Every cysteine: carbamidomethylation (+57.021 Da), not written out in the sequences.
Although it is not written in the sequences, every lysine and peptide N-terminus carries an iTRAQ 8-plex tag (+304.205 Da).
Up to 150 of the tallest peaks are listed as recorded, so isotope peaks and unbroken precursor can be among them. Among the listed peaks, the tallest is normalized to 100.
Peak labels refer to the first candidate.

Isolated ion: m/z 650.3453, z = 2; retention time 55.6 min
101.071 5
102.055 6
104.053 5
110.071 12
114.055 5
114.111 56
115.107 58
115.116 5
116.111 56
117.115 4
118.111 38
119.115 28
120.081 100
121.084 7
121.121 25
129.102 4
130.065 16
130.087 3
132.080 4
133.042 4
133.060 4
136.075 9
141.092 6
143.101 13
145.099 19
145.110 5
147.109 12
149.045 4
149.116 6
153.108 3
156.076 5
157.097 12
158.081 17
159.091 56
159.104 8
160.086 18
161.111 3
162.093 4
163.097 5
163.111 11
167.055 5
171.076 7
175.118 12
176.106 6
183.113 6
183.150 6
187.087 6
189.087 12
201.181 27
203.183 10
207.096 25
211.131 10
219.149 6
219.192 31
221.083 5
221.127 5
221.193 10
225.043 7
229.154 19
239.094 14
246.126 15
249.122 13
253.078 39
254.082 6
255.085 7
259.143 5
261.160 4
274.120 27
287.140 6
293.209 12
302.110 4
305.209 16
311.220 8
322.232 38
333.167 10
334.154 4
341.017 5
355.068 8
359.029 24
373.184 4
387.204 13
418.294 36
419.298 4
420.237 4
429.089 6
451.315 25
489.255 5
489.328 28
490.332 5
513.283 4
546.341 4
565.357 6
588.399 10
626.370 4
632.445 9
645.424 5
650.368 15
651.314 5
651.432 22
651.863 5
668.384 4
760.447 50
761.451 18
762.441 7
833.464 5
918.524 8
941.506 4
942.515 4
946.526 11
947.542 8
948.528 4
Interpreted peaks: 207.096 (y2 +TS); 418.294 (b1 +L); 489.328 (b2 +A); 588.399 (b3 +V); 645.424 (b4 +G); 760.447 (b5 +D); 946.526 (b6 +W); 189.087 (y2-H2O); 918.524 (a6); 159.091 (immonium W); 305.209 (cleaved tag); 114.111 (reporter ion); 115.107 (reporter ion); 115.116 (reporter ion); 116.111 (reporter ion); 117.115 (reporter ion); 118.111 (reporter ion); 119.115 (reporter ion); 121.121 (reporter ion); 419.298 (b1 isotope); 490.332 (b2 isotope); 761.451 (b5 isotope)
Peptide call: LAVGDWFTS [99%]
Mods: only the fixed ones
Elemental formula: C54[13C]7H90N13[15N]O17
Calculated monoisotopic mass: 1298.6814 Da
Precursor mass error: -4.1 ppm
Bond coverage: 7 of 8
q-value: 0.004
Observed mass: 1298.676 Da
Specificity: one end was not made by the enzyme
Stretches of unproven order: T8-S9

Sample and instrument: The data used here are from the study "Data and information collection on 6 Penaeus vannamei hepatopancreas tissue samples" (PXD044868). The sample material stems from Penaeus vannamei. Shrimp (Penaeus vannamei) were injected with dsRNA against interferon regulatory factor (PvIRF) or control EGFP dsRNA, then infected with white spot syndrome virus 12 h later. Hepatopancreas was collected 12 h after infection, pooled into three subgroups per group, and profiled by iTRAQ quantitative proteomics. Experimental condition: material: hepatopancreas; treatment: white spot syndrome virus infection; time: 12 h post infection. The digestion used trypsin. The measurements were made on Q Exactive HF.